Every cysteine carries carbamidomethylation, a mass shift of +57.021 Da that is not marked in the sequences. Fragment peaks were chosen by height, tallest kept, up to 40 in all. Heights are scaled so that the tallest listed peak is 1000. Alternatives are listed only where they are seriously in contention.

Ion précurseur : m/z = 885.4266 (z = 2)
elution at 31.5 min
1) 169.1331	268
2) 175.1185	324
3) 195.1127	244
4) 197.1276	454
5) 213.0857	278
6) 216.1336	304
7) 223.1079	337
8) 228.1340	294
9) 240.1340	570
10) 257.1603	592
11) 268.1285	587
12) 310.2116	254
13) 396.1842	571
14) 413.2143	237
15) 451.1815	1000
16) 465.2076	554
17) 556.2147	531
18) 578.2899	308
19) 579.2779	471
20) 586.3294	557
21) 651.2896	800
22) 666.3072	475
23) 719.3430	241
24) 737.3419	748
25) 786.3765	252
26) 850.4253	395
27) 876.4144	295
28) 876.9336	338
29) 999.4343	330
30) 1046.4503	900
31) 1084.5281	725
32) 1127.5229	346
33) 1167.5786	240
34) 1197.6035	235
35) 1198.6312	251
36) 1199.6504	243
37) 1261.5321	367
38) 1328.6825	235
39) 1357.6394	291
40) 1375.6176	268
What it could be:
1) VEDLWKEFSSTDSAR (prob. 0.90)
Elemental formula: C77H116N20O28 | Theoretical neutral mass: 1768.8268 Da | Mass error: +6.7 ppm | Bonds covered: 4 of 14 | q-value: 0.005 | Neutral mass: 1768.839 Da | Order not fixed by the main ion series: V1-W5, E7-D12, S13-A14
What each peak is:
m/z 175.1185: y1
m/z 999.4343: y9
m/z 1127.5229: y10
m/z 719.3430: b12^2+
m/z 876.4144: precursor-18^2+

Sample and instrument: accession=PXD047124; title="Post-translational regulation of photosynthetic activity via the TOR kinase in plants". Sample organism: Nicotiana benthamiana. Sample details: material: leaf; treatment: vehicle (DMSO). The digest was prepared with trypsin. The instrument in this experiment was Q Exactive; ions were fragmented by HCD.